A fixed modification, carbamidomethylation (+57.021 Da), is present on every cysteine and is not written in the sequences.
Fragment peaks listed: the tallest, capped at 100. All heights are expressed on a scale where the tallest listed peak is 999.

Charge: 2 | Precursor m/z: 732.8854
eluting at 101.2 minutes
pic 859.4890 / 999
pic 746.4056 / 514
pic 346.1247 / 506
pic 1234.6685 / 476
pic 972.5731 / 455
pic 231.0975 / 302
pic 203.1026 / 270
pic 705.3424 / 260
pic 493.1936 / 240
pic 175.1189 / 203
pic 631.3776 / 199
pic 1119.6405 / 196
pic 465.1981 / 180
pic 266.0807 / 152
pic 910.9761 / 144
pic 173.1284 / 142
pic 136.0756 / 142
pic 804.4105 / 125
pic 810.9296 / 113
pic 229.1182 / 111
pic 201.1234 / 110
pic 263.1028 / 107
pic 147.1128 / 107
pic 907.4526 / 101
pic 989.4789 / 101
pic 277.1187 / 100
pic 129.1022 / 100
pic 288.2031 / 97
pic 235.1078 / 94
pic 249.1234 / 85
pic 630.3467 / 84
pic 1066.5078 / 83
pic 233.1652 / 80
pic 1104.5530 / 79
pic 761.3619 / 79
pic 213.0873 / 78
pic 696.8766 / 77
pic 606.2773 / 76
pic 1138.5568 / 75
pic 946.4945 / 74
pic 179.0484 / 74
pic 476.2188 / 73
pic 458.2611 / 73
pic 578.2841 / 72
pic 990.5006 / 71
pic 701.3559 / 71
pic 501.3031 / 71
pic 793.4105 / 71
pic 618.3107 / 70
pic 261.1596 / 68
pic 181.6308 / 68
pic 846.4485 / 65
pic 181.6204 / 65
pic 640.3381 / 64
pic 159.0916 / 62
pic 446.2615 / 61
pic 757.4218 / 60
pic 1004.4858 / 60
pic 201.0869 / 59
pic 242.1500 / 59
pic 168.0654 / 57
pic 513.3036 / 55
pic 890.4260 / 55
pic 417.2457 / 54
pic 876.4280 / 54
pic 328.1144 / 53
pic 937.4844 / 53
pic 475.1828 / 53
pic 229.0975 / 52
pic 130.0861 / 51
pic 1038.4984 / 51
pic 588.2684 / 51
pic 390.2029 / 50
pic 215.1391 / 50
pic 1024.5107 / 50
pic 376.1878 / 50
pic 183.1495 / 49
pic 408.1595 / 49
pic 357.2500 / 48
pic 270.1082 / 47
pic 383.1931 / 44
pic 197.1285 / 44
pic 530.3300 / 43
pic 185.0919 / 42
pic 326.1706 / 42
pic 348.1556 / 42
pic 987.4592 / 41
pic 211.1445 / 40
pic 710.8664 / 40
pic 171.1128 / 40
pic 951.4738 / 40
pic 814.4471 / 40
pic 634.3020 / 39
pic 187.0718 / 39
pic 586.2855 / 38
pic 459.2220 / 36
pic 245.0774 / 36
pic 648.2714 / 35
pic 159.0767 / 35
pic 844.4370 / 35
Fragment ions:
175.1189 → y1 +R
288.2031 → y2 +L
417.2457 → y3 +E
530.3300 → y4 +L
631.3776 → y5 +T
746.4056 → y6 +D
859.4890 → y7 +L
972.5731 → y8 +I
1119.6405 → y9 +F
1234.6685 → y10 +D
231.0975 → b2 +TE
346.1247 → b3 +D
493.1936 → b4 +F
606.2773 → b5 +I
513.3036 → y4-NH3
213.0873 → b2-H2O
328.1144 → b3-H2O
475.1828 → b4-H2O
588.2684 → b5-H2O
701.3559 → b6-H2O
203.1026 → a2
465.1981 → a4
578.2841 → a5
197.1285 → TL-H2O internal
201.1234 → LD-CO internal
215.1391 → TL internal
229.1182 → LD internal
233.1652 → FI-CO internal
235.1078 → DF-CO internal
245.0774 → ED internal
261.1596 → FI internal
263.1028 → DF internal
376.1878 → DFI internal
Candidates: {"TEDFILDTLELR": "99%"}
Formula: C65H105N15O23; Precursor error: +3.7 ppm; Explained intensity: 56%; Residues the ladder does not order: T1-E2

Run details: The sample originates from Cricetulus griseus. Cells treated briefly with cycloheximide, pelleted, RIPA lysis with sonication, semi-automated SP3 tryptic digestion; nano-LC C18 (50 cm PepMap) 140 min gradient, Orbitrap Eclipse positive-mode DDA with HCD, Orbitrap MS2. Experimental condition: strain: CHO-K1GS (non-antibody producing); material: cell pellet; medium: CD FortiCHO with 4 mM L-glutamine; treatment: cycloheximide before harvest; dose: 100 µg/ml for 5 min; time: 96 h (exponential phase). The peptides come from proteins digested with trypsin. The instrument in this experiment was Orbitrap Eclipse; ions were fragmented by HCD.